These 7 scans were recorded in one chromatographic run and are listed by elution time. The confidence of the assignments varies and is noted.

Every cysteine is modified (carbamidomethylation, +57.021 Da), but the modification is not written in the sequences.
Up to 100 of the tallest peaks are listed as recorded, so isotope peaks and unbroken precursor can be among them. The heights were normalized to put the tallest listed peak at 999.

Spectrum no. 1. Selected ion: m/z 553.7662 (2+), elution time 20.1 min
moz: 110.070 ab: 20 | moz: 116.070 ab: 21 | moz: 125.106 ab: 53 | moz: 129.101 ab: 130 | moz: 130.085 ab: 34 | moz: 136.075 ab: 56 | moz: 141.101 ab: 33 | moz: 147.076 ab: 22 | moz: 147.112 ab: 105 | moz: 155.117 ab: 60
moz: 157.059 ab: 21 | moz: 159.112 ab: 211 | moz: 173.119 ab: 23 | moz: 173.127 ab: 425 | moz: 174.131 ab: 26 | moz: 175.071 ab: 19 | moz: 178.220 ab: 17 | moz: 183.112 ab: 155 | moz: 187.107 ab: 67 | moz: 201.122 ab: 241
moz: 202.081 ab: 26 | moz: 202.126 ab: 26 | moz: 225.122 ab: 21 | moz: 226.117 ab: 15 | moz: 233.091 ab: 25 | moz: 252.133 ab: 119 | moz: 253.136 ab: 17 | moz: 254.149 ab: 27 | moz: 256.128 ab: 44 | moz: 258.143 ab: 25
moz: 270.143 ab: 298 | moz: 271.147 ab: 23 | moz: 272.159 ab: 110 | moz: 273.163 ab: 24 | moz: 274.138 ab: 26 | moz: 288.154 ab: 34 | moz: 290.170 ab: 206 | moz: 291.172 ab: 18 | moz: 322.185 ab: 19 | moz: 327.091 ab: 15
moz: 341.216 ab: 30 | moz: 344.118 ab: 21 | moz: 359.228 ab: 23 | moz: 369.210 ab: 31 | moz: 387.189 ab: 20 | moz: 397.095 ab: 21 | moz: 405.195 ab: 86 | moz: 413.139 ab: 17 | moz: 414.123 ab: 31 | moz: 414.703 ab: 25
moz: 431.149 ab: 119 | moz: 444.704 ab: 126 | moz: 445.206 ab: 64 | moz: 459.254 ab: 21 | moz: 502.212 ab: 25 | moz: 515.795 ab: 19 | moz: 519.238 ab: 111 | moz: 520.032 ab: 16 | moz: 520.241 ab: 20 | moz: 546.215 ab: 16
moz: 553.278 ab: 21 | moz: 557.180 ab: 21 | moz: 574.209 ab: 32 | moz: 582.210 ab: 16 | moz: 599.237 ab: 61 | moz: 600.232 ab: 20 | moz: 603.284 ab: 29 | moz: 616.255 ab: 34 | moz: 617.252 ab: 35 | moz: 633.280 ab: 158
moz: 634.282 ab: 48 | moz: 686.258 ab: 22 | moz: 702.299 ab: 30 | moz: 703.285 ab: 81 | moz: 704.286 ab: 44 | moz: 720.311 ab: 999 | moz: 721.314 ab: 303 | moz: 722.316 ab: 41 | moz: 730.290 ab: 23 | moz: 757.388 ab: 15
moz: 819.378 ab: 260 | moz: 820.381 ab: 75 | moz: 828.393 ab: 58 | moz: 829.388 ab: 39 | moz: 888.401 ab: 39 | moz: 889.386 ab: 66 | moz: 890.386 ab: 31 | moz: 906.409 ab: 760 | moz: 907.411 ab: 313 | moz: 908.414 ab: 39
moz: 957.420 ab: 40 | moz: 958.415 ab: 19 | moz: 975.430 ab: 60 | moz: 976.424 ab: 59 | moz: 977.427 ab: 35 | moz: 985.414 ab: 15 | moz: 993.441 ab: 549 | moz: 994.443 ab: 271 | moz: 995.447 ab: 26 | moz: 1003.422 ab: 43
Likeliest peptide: LSSVSNNDE[+14.0157]K (0.90)
Explained intensity: 84% | Protein: Uncharacterized protein (Fjoh_1080, A5FL04) | Taxon: Flavobacterium johnsoniae | Neutral mass: 1105.518 Da | Stretches of unproven order: none
Labelled peaks: 129.101 [y1-H2O] | 130.085 [y1-NH3] | 147.076 [int(SS-CO)] | 147.112 [y1] | 157.059 [int(SS-H2O)] | 159.112 [int(SV-CO)] | 173.127 [a2] | 174.131 [a2 13C] | 175.071 [int(SS)] | 183.112 [b2-H2O] | 187.107 [int(SV)] | 201.122 [b2] | 202.081 [int(SN)] | 202.126 [b2 13C] | 256.128 [int(SSV-H2O)] | 270.143 [b3-H2O] | 271.147 [b3-H2O 13C] | 272.159 [y2-H2O] | 273.163 [y2-H2O 13C] | 274.138 [int(SSV)] | 288.154 [b3] | 290.170 [y2] | 291.172 [y2 13C] | 344.118 [int(NND)] | 369.210 [b4-H2O] | 387.189 [y3-H2O] | 405.195 [y3] | 431.149 [int(SNND)] | 444.704 [y8-H2O++] | 445.206 [y8-H2O++ 13C] | 502.212 [y4-NH3] | 519.238 [y4] | 520.241 [y4 13C] | 616.255 [y5-NH3] | 633.280 [y5] | 634.282 [y5 13C] | 702.299 [y6-H2O] | 703.285 [y6-NH3] | 704.286 [y6-NH3 13C] | 720.311 [y6] | 721.314 [y6 13C] | 722.316 [y6 13C2] | 819.378 [y7] | 820.381 [y7 13C] | 888.401 [y8-H2O] | 889.386 [y8-NH3] | 890.386 [y8-NH3 13C] | 906.409 [y8] | 907.411 [y8 13C] | 908.414 [y8 13C2] | 975.430 [y9-H2O] | 993.441 [y9] | 994.443 [y9 13C] | 995.447 [y9 13C2]

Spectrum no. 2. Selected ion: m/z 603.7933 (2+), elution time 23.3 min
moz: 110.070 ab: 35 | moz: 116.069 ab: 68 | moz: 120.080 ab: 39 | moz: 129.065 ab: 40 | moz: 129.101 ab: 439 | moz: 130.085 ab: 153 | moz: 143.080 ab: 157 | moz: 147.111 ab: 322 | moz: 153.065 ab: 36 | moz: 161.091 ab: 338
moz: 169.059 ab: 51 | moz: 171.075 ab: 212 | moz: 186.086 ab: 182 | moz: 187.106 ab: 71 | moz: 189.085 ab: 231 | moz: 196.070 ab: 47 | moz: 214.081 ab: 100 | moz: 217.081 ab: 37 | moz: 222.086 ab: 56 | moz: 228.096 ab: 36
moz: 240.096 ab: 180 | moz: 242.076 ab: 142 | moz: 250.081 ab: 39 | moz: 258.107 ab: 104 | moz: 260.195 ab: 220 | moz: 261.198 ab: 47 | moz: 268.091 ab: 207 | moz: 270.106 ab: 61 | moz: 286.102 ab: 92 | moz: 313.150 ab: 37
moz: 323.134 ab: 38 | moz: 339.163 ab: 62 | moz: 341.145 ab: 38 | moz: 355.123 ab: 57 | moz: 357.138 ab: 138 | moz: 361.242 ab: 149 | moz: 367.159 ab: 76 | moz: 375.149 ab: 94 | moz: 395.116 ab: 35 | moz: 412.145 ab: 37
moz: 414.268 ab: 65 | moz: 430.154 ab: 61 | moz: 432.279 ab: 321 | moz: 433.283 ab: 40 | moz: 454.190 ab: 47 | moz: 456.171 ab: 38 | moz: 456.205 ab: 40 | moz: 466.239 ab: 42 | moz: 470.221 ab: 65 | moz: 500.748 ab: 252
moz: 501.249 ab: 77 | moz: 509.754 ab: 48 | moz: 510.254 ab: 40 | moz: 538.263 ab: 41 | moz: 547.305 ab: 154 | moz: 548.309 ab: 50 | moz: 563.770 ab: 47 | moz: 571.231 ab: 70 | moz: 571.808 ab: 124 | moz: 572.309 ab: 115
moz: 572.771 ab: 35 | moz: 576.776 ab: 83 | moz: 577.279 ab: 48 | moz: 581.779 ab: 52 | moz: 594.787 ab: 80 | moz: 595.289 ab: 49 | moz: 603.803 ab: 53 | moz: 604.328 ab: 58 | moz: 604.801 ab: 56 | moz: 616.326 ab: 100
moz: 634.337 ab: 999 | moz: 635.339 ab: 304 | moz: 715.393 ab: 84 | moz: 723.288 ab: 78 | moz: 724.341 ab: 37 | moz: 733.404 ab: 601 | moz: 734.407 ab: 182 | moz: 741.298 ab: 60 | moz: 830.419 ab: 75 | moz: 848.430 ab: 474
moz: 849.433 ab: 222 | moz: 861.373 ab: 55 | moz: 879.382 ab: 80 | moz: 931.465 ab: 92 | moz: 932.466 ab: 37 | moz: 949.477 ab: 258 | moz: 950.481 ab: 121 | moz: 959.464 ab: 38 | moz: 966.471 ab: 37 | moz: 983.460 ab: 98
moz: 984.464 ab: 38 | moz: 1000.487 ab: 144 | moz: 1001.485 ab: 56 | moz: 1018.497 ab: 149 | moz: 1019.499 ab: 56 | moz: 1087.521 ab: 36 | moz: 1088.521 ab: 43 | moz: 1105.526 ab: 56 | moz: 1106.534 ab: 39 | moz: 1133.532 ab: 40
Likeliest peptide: TSS[-18.0106]TDVSDATIK (0.85)
Explained intensity: 73% | Protein: UspA domain protein (Fjoh_2708, A5FGE1) | Taxon: Flavobacterium johnsoniae | Neutral mass: 1205.572 Da | Stretches of unproven order: none
Labelled peaks: 129.101 [y1-H2O] | 130.085 [y1-NH3] | 147.111 [y1] | 161.091 [a2] | 171.075 [b2-H2O] | 187.106 [int(VS)] | 189.085 [b2] | 217.081 [int(TD)] | 240.096 [b3-H2O] | 258.107 [b3] | 260.195 [y2] | 261.198 [y2 13C] | 268.091 [int(S[-18.0106]TD-H2O)] | 286.102 [int(S[-18.0106]TD)] | 341.145 [b4-H2O] | 361.242 [y3] | 375.149 [int(SDAT)] | 414.268 [y4-H2O] | 432.279 [y4] | 433.283 [y4 13C] | 456.171 [b5-H2O] | 466.239 [y9-H2O++] | 500.748 [y10-H2O++] | 501.249 [y10-H2O++ 13C] | 509.754 [y10++] | 510.254 [y10++ 13C] | 547.305 [y5] | 548.309 [y5 13C] | 594.787 [prec-H2O++] | 595.289 [prec-H2O++ 13C] | 616.326 [y6-H2O] | 634.337 [y6] | 635.339 [y6 13C] | 715.393 [y7-H2O] | 733.404 [y7] | 734.407 [y7 13C] | 830.419 [y8-H2O] | 848.430 [y8] | 849.433 [y8 13C] | 931.465 [y9-H2O] | 932.466 [y9-H2O 13C] | 949.477 [y9] | 950.481 [y9 13C] | 1000.487 [y10-H2O] | 1001.485 [y10-H2O 13C] | 1018.497 [y10] | 1019.499 [y10 13C] | 1087.521 [y11-H2O] | 1088.521 [y11-H2O 13C] | 1105.526 [y11] | 1106.534 [y11 13C]

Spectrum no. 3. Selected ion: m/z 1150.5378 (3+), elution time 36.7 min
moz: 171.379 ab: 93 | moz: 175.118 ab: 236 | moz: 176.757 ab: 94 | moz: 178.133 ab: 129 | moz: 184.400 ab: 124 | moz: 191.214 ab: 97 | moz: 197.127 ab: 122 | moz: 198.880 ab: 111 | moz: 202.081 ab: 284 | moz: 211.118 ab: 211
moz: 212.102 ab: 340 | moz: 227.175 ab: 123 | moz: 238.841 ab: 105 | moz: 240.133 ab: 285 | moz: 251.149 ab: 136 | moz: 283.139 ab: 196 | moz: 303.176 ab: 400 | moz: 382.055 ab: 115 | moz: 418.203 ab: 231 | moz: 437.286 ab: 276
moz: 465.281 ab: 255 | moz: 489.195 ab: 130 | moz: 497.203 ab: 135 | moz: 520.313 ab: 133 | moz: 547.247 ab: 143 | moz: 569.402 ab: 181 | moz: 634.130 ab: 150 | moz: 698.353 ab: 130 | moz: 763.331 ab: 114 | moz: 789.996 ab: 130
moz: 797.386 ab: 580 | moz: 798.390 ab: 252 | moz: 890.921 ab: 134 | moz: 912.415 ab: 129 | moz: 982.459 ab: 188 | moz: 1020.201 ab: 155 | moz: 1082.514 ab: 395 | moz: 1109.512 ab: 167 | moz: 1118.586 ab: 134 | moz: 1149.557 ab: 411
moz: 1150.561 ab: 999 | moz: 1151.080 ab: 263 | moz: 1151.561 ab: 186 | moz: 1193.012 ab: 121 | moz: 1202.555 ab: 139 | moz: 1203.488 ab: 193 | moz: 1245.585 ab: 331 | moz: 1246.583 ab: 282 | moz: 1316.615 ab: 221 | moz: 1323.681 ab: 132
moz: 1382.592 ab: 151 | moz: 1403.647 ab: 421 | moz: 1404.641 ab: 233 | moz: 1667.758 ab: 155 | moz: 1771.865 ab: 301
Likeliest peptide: SNEKPEDFIALNQNPNAYSAYGLDHIEDGAR with an M+1 precursor (0.85)
Explained intensity: 38% | Protein: 3'-phosphate/5'-hydroxy nucleic acid ligase (Fjoh_4745, A5FAM4) | Taxon: Flavobacterium johnsoniae | Neutral mass: 3448.592 Da (M+1 peak) | Stretches of unproven order: S1-N2, E3-Y18, G22-L23, H25-I26, G29-A30
Labelled peaks: 175.118 [y1] | 202.081 [b2] | 283.139 [int(PNA)] | 303.176 [y3] | 418.203 [y4] | 489.195 [int(PEDF)] | 547.247 [y5] | 797.386 [y7] | 798.390 [y7 13C] | 912.415 [y8] | 1082.514 [y10] | 1245.585 [y11] | 1246.583 [y11 13C] | 1316.615 [y12] | 1403.647 [y13] | 1404.641 [y13 13C]

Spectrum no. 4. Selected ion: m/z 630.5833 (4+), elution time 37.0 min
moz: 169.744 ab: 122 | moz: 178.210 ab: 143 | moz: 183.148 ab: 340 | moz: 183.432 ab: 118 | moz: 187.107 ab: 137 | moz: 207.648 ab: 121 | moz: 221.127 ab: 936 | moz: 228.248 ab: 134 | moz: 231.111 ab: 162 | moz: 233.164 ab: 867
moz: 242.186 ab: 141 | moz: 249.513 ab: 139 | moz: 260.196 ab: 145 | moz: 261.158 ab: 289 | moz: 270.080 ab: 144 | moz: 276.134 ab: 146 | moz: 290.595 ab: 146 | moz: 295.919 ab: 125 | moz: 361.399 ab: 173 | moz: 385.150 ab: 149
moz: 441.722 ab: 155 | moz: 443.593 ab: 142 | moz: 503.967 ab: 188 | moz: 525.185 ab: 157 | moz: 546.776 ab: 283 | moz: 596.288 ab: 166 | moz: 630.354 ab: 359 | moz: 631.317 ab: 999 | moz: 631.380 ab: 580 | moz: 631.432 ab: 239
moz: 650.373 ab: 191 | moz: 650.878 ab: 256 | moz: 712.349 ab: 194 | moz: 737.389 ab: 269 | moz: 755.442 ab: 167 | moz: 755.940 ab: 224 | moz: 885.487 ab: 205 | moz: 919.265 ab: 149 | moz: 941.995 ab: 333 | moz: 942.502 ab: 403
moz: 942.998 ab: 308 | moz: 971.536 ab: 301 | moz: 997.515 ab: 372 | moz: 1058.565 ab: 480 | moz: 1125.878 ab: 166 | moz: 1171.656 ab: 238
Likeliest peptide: FLTFQDEEPIKLSPKEN[+0.9840]ELLK (0.80)
Neutral mass: 2518.304 Da
Labelled peaks: 233.164 [a2] | 242.186 [y2-H2O] | 260.196 [y2] | 261.158 [b2] | 503.967 [y13+++] | 650.373 [y11++] | 650.878 [y11++ 13C] | 712.349 [int(PKEN[+0.9840]EL)] | 755.442 [y13++] | 755.940 [y13++ 13C] | 941.995 [y16++] | 942.502 [y16++ 13C] | 942.998 [y16++ 13C2] | 971.536 [y8] | 997.515 [y17-NH3++] | 1058.565 [y9] | 1171.656 [y10]

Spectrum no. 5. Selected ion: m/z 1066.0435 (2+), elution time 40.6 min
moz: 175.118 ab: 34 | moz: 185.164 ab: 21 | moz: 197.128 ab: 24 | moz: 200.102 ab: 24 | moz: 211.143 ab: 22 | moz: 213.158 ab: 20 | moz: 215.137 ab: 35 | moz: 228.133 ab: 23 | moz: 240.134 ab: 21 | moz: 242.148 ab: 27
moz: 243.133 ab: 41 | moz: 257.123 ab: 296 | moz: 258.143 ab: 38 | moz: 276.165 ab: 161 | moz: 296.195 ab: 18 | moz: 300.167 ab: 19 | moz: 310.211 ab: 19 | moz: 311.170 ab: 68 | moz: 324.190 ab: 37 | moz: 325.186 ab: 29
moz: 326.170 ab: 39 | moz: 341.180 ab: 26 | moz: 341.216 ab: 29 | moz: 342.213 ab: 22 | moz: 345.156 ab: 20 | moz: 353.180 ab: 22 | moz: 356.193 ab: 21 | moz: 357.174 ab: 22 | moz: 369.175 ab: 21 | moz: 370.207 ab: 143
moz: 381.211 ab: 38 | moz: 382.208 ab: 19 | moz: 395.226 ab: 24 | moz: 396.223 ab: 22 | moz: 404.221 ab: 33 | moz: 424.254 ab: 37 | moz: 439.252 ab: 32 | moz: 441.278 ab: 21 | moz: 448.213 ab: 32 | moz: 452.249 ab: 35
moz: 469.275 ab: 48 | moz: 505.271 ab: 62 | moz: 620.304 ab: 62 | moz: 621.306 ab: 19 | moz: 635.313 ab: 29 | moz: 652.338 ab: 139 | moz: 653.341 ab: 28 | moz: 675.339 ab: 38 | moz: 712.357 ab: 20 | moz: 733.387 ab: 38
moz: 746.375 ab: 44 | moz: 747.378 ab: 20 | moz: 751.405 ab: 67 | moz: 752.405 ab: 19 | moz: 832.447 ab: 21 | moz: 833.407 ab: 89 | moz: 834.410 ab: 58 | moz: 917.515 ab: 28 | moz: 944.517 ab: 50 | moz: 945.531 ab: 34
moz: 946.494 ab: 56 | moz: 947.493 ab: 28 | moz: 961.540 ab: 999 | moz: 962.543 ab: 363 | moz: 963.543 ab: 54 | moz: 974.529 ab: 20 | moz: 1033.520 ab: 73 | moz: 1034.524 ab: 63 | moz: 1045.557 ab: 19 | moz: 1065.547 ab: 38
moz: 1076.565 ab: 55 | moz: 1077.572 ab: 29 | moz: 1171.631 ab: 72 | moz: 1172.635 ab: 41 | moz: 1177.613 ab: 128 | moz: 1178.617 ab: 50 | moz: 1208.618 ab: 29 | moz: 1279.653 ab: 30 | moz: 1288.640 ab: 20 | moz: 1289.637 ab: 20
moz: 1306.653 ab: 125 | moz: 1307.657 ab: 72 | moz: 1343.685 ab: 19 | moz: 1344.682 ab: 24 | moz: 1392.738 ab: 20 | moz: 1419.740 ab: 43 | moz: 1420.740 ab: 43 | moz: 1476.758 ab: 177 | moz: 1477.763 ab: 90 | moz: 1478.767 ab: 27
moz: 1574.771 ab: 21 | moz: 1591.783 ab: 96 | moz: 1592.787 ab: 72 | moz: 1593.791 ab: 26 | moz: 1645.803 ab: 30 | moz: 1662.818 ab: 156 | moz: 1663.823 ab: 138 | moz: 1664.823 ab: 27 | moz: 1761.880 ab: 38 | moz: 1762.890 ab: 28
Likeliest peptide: GAQLVADGLETDPIVFTSNR[+28.0313] (0.70)
Neutral mass: 2130.072 Da
Labelled peaks: 185.164 [int(LV-CO)] | 200.102 [int(AQ)] | 211.143 [int(PI)] | 213.158 [int(LV)] | 215.137 [int(LE-CO)] | 242.148 [int(QL)] | 243.133 [int(LE)] | 257.123 [b3] | 300.167 [y2-NH3] | 310.211 [int(PIV)] | 326.170 [int(DPI)] | 341.216 [int(QLV)] | 342.213 [a4] | 353.180 [b4-NH3] | 357.174 [int(ADGL)] | 370.207 [b4] | 404.221 [y3] | 441.278 [a5] | 452.249 [b5-NH3] | 469.275 [b5] | 505.271 [y4] | 635.313 [y5-NH3] | 652.338 [y5] | 653.341 [y5 13C] | 712.357 [b8] | 733.387 [y6-H2O] | 751.405 [y6] | 752.405 [y6 13C] | 944.517 [y8-NH3] | 961.540 [y8] | 962.543 [y8 13C] | 963.543 [y8 13C2] | 1076.565 [y9] | 1077.572 [y9 13C] | 1177.613 [y10] | 1178.617 [y10 13C] | 1288.640 [y11-H2O] | 1289.637 [y11-H2O 13C] | 1306.653 [y11] | 1307.657 [y11 13C] | 1419.740 [y12] | 1420.740 [y12 13C] | 1476.758 [y13] | 1477.763 [y13 13C] | 1478.767 [y13 13C2] | 1574.771 [y14-NH3] | 1591.783 [y14] | 1592.787 [y14 13C] | 1593.791 [y14 13C2] | 1645.803 [y15-NH3] | 1662.818 [y15] | 1663.823 [y15 13C] | 1664.823 [y15 13C2] | 1761.880 [y16] | 1762.890 [y16 13C]

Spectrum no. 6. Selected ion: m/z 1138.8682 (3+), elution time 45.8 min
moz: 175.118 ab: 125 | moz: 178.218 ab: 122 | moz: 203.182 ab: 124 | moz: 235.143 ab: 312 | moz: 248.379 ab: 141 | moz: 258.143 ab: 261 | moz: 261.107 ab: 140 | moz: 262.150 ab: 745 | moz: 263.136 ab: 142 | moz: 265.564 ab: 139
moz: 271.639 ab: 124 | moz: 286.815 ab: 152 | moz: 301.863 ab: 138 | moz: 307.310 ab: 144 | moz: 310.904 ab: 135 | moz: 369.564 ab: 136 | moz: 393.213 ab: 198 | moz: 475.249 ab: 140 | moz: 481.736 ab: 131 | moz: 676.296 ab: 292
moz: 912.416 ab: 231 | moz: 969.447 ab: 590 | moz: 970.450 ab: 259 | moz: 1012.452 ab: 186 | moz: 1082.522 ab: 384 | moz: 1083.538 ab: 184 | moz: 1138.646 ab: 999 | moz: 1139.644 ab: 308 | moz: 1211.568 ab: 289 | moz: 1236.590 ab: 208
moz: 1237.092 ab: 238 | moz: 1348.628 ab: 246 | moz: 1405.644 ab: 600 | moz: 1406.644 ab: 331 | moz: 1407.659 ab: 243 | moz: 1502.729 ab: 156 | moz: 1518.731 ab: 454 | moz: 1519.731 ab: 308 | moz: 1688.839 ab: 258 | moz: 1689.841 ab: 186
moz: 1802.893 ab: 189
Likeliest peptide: VYSGLM[+15.9949]DIMDDNELLAVIGHEIGHVANNDSR with an M+1 precursor (0.45) or VYSGLMDIM[+15.9949]DDNELLAVIGHEIGHVANNDSR with an M+1 precursor (0.45)
The peaks do not settle the modification site.
Protein: Peptidase subfamily M48-like protein (Fjoh_0225, A5FNF7) | Taxon: Flavobacterium johnsoniae | Neutral mass: 3413.583 Da (M+1 peak)
Labelled peaks under the best match: 175.118 [y1] | 235.143 [a2] | 258.143 [int(SGL)] | 262.150 [y2] | 263.136 [b2] | 676.296 [y6] | 912.416 [y8] | 969.447 [y9] | 970.450 [y9 13C] | 1082.522 [y10] | 1211.568 [y11] | 1348.628 [y12] | 1405.644 [y13] | 1406.644 [y13 13C] | 1407.659 [y13 13C2] | 1518.731 [y14] | 1519.731 [y14 13C] | 1688.839 [y16] | 1689.841 [y16 13C]

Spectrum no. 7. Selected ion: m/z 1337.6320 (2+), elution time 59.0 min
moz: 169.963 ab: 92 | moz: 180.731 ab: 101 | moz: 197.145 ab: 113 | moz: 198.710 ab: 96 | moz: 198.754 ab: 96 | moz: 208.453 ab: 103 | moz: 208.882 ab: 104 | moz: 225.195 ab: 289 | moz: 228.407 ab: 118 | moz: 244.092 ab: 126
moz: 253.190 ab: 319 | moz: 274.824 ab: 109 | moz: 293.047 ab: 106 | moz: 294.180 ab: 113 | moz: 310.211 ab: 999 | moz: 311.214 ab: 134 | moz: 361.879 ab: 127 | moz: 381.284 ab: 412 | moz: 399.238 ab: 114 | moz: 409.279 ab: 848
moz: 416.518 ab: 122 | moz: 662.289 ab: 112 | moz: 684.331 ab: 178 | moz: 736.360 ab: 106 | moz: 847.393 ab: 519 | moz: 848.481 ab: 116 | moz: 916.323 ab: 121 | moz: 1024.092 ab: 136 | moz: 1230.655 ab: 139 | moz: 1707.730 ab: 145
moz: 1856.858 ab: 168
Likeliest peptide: [+26.0157]-ILGVIWDGSGFGNENEIYGGEFFK (0.40)
Neutral mass: 2673.249 Da
Labelled peaks: 225.195 [a2] | 244.092 [int(NE)] | 253.190 [b2] | 294.180 [y2] | 310.211 [b3] | 311.214 [b3 13C] | 381.284 [a4] | 399.238 [int(VIW)] | 409.279 [b4] | 684.331 [y6] | 847.393 [y7]

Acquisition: Source organism: Flavobacterium johnsoniae UW101. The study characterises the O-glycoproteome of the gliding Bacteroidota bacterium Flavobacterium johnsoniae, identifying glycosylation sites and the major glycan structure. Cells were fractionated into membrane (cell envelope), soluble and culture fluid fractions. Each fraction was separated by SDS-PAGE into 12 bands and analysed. Sample conditions: strain: UW101; material: soluble fraction; extract: SDS-PAGE gel bands, trypsin digest. Protease for the digest: trypsin. Acquired on Orbitrap Fusion Lumos.